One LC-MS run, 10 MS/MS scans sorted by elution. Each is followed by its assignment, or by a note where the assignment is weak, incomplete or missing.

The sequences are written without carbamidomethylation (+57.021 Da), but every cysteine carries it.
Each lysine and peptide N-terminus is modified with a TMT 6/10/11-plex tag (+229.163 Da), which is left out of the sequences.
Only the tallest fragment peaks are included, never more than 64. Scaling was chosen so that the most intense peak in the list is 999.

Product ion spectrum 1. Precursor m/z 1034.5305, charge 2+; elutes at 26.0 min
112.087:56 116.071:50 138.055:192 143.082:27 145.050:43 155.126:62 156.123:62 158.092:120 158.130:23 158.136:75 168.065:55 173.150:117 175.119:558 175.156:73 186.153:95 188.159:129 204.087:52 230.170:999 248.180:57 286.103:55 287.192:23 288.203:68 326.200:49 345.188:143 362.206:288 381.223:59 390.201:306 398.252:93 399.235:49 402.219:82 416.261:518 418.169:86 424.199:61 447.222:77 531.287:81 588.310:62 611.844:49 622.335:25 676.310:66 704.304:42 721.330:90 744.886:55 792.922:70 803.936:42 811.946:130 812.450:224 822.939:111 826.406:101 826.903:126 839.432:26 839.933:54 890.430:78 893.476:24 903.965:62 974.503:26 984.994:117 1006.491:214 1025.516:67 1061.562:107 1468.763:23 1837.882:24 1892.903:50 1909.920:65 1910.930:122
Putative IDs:
1. CGPCKPGYTGDQIR picked at isotope +1 - near certain, 99%
Peak labels:
Imm-R-NH3	112.087
y1-NH3	158.092
y1	175.119
whole tag	230.170
y2	288.203
a1	362.206
b1	390.201
y3-H2O	398.252
y3-NH3	399.235
y3	416.261
b2	447.222
y4	531.287
y5	588.310
a4	676.310
b4	704.304
b11++	826.406
b11++ 13C	826.903
y13++	839.432
y13++ 13C	839.933
b12++	890.430
y9	1006.491
p-NH3++	1025.516
b5	1061.562

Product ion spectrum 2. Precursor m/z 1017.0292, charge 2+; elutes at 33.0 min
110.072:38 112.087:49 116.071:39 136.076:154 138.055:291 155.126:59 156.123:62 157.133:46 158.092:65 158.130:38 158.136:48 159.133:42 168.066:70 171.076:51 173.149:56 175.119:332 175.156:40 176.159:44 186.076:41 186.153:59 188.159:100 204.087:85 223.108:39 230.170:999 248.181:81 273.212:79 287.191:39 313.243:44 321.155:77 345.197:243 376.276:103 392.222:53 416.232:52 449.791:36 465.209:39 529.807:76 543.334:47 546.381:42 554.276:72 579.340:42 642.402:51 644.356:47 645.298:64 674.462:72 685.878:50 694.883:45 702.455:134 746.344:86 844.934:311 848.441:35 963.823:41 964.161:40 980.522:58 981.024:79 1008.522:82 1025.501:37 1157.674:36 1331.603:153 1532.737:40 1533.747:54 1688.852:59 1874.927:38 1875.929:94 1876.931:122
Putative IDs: unidentified

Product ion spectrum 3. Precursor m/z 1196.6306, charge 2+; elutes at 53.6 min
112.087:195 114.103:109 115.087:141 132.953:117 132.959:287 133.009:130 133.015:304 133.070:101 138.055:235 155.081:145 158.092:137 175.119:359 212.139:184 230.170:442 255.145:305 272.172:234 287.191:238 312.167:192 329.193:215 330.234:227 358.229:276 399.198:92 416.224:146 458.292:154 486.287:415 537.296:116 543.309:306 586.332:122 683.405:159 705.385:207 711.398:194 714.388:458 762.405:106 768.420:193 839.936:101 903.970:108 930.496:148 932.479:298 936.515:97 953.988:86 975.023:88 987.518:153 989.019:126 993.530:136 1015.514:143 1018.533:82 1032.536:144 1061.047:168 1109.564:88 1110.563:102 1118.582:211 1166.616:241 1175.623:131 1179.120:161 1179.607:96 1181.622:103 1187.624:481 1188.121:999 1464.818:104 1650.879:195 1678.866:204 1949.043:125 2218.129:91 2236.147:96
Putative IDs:
1. GAQGPAGPAGPPGLIGEQGISGPR plus a sodium ion in place of a proton (+21.982 Da), site not determined - very likely, 90%
Peak labels:
Imm-R-NH3	112.087
int(GP)	155.081
y1-NH3	158.092
y1	175.119
whole tag	230.170
y2-NH3	255.145
y2	272.172
b1	287.191
y3-NH3	312.167
y3	329.193
a2	330.234
b2	358.229
y4-NH3	399.198
y4	416.224
a3	458.292
b3	486.287
b4	543.309
y6	586.332
a6	683.405
b6	711.398
y7	714.388
b7	768.420
b9	936.515
y21++	953.988
b10	993.530
p-NH3++	1188.121
a17	1650.879
b17	1678.866
b23	2218.129

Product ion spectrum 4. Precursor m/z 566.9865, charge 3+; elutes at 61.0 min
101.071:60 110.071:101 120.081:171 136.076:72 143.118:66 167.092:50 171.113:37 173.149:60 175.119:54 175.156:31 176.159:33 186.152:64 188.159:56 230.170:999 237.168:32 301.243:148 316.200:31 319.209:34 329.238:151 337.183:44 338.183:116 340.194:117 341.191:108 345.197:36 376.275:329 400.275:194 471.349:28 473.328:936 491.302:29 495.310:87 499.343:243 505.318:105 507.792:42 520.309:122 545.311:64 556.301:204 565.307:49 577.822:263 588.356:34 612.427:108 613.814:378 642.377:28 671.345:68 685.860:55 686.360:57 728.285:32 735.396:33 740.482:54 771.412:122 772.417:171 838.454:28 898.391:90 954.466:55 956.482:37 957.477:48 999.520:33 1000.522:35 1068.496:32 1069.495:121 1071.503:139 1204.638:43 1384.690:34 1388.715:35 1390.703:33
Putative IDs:
1. VAVIQFSDDPK with a sodium ion in place of a proton (+21.982 Da) (unlocalised) - very likely, 90%
Peak labels:
Imm-Q	101.071
Imm-F	120.081
whole tag	230.170
y2++	237.168
a1	301.243
b1	329.238
y1	376.275
b2	400.275
a3	471.349
y2	473.328
b3	499.343
y3	588.356
b4	612.427
y10++	685.860
y10++ 13C	686.360
b5	740.482

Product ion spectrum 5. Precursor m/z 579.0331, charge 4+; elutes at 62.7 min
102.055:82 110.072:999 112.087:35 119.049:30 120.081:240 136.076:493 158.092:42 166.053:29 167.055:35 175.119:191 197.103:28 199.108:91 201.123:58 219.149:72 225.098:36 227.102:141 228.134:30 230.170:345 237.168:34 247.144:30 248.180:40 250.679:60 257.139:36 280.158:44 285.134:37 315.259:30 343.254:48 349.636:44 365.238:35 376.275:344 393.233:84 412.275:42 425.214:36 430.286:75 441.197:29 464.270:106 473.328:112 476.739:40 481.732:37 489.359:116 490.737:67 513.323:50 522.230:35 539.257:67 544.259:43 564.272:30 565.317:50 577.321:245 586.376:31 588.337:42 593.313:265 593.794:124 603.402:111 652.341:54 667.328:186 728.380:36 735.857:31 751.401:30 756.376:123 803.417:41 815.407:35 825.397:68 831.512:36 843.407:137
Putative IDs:
1. YAEYSHFVLGNELNSYR plus a sodium ion in place of a proton (+21.982 Da), site not determined - very likely, 90%
Peak labels:
Imm-E	102.055
Imm-H	110.072
Imm-R-NH3	112.087
Imm-F	120.081
Imm-Y	136.076
y1-NH3	158.092
y1	175.119
int(SH-CO)	197.103
int(FV-CO)	219.149
int(SH)	225.098
int(LN)	228.134
whole tag	230.170
int(FV)	247.144
int(HF-CO)	257.139
int(HF)	285.134
a1	365.238
b1	393.233
y3	425.214
b2	464.270
b6-H2O++	481.732
b6++	490.737
y4-NH3	522.230
y4	539.257
y9++	544.259
b7++	564.272
a3	565.317
b3	593.313
y10++	593.794
y5	652.341
y11++	667.328
a4	728.380
y12++	735.857
b4	756.376
a5	815.407
b5-H2O	825.397
b5	843.407

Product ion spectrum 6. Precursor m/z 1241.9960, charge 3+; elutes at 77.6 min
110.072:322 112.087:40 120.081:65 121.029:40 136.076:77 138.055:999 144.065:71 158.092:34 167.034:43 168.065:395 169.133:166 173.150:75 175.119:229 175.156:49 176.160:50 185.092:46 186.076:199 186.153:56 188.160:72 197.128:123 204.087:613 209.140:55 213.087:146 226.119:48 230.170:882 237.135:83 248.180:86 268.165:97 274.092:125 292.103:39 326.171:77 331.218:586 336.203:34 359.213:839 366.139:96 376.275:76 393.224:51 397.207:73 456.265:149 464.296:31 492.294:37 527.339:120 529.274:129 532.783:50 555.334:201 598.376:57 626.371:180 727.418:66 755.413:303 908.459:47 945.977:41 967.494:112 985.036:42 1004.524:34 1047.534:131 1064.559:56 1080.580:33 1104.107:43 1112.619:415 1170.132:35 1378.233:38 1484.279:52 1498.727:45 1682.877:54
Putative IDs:
1. EPVAEPDIMATN[Deamidated]GVVHVITNVLQPPANRPQER picked at isotope +2 - very likely, 90%
Peak labels:
Imm-H	110.072
Imm-R-NH3	112.087
y1-NH3	158.092
int(PV-CO)	169.133
y1	175.119
int(PD-CO)	185.092
int(PV)	197.128
int(VH-CO)	209.140
int(PD)	213.087
int(QP)	226.119
whole tag	230.170
int(VH)	237.135
int(PVA)	268.165
int(PDI)	326.171
a1	331.218
int(VVH)	336.203
b1	359.213
int(GVVH)	393.224
int(PVAE)	397.207
b2	456.265
a3	527.339
y4	529.274
y9++	532.783
b3	555.334
a4	598.376
b4	626.371
a5	727.418
b5	755.413
b16++	945.977
b7	967.494
y17++	985.036
y9-NH3	1047.534
y9	1064.559
b8	1080.580
y20-NH3++	1104.107
y20++	1112.619
y21++	1170.132
b24++	1378.233
y27++	1484.279
b12	1498.727

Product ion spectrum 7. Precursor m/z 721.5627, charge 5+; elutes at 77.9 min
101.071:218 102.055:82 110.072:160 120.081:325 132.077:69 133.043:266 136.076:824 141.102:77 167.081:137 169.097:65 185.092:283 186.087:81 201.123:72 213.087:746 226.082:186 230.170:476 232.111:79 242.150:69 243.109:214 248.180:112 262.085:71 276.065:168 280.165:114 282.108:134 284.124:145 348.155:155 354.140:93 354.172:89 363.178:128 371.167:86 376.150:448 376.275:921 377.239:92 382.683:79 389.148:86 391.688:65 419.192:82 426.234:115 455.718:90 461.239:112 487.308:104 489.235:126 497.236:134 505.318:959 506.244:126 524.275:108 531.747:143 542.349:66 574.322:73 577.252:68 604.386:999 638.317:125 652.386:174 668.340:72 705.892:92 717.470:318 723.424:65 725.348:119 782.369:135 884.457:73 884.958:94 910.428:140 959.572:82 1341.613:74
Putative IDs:
1. FM[Oxidation]NSGQTCVAPDYILCDPSIQNQIVEK picked at isotope +2 - very likely, 90%
Peak labels:
Imm-Q	101.071
Imm-E	102.055
Imm-F	120.081
Imm-C(cam)	133.043
Imm-Y	136.076
int(AP-CO)	141.102
int(PS-H2O)	167.081
int(AP)	169.097
int(PS)	185.092
int(GQ)	186.087
int(SI)	201.123
int(PD)	213.087
whole tag	230.170
int(IQ)	242.150
int(QN)	243.109
int(M[Oxidation]N)	262.085
int(CD)	276.065
int(APD)	284.124
int(QNQ)	371.167
int(PDY)	376.150
y1	376.275
b1	377.239
int(LCD)	389.148
int(PSIQ)	426.234
y2-H2O	487.308
int(PDYI)	489.235
y2	505.318
b2	524.275
b3-CH4SO	574.322
y3	604.386
b3	638.317
int(PSIQNQ)	668.340
y4	717.470
b4	725.348
b5	782.369
b6	910.428
y6	959.572
b10	1341.613

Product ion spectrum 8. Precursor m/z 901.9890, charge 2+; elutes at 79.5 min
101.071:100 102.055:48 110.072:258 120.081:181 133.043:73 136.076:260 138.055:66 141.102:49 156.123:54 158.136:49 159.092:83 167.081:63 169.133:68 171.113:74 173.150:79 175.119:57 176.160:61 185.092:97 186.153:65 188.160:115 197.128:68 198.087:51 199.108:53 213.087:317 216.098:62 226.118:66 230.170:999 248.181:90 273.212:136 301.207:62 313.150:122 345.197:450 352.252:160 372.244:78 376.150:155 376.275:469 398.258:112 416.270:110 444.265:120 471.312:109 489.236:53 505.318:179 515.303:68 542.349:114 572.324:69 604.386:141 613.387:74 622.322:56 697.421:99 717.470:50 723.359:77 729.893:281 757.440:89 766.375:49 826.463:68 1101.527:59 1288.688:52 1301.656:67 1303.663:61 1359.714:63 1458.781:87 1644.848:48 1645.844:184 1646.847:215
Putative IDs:
1. DVAGLYEEIWK with a sodium ion in place of a proton (+21.982 Da) (unlocalised) - very likely, 90%
Peak labels:
Imm-E	102.055
Imm-Y	136.076
Imm-W	159.092
whole tag	230.170
b1	345.197
y1	376.275
a2	416.270
b2	444.265
b3	515.303
b4	572.324
y10++	729.893
y4	826.463
y9	1359.714
y10	1458.781

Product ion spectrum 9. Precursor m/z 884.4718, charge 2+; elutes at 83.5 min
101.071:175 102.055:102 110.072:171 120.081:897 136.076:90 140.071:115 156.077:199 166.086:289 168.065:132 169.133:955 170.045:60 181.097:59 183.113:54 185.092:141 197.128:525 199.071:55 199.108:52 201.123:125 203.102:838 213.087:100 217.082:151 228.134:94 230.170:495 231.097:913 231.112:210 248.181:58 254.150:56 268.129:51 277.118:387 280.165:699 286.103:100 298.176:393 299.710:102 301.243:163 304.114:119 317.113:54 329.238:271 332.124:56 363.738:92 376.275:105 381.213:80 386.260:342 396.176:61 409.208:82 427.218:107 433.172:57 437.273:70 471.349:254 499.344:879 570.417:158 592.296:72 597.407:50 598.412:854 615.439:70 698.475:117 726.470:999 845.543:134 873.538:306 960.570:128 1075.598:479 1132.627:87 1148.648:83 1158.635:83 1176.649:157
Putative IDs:
1. VGLVQFSDTPVTEF - near certain, 99%
Peak labels:
Imm-Q	101.071
Imm-E	102.055
Imm-F	120.081
y1	166.086
int(PV-CO)	169.133
int(TP-H2O)	181.097
int(VT-H2O)	183.113
int(PV)	197.128
int(DT-H2O)	199.071
int(TP)	199.108
int(VT)	201.123
int(TE-CO)	203.102
int(TE-H2O)	213.087
int(DT)	217.082
int(VQ)	228.134
whole tag	230.170
int(TE)	231.097
y2-H2O	277.118
int(TPV-H2O)	280.165
int(SDT-H2O)	286.103
int(TPV)	298.176
a1	301.243
int(SDT)	304.114
b1	329.238
b2	386.260
y3	396.176
int(PVTE)	427.218
a3	471.349
b3	499.344
a4	570.417
y5	592.296
b4	598.412
a5	698.475
b5	726.470
a6	845.543
b6	873.538
b7	960.570
b8	1075.598
a9	1148.648
b9-H2O	1158.635
b9	1176.649

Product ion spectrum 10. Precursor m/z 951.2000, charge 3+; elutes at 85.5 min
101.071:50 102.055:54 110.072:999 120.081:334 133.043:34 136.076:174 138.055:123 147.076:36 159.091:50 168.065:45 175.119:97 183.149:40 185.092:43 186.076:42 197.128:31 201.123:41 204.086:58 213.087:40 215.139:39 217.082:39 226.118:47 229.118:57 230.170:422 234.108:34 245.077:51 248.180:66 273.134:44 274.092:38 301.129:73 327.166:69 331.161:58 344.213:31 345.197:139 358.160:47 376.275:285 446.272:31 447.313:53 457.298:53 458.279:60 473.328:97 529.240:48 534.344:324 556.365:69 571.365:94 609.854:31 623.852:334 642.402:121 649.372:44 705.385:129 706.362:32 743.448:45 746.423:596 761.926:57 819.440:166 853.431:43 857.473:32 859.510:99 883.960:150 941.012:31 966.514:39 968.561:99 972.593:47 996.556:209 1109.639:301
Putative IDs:
1. DILATN[Ammonia-loss]GVIHYIDELLIPDSAK - likely, 70%
Peak labels:
Imm-E	102.055
Imm-H	110.072
Imm-Y	136.076
int(PD-CO)	185.092
int(ID-CO)	201.123
int(PD)	213.087
int(DE-CO)	217.082
int(ID)	229.118
whole tag	230.170
int(DE)	245.077
int(HY-CO)	273.134
int(HY)	301.129
b1	345.197
int(IDE)	358.160
y1	376.275
y2	447.313
b2	458.279
int(HYID)	529.240
y3	534.344
b3	571.365
b10++	623.852
b4	642.402
y4	649.372
b11++	705.385
b5	743.448
y5	746.423
b12++	761.926
b13++	819.440
y6	859.510
b14++	883.960
a8	968.561
y7	972.593
b8	996.556
b9	1109.639

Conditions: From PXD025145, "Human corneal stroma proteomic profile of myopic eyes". In terms of species, the sample is from Homo sapiens. Cross-sectional case-control study comparing the corneal stroma proteome of eyes with low versus high myopia, using lenticules removed during small incision lenticule extraction surgery. Nine eyes per group were pooled into three mixtures per group, labelled with TMT and analysed together in one multiplex split into fractions; key proteins were validated by PRM. Conditions of this sample: run type: fraction series; material: corneal stroma tissue (surgical lenticule); clinical group: myopia; tmt channels: low myopia (3 pools) and high myopia (3 pools); fraction: fraction 8. The enzyme used for digestion was trypsin. MS/MS on Q Exactive, fragmentation by HCD.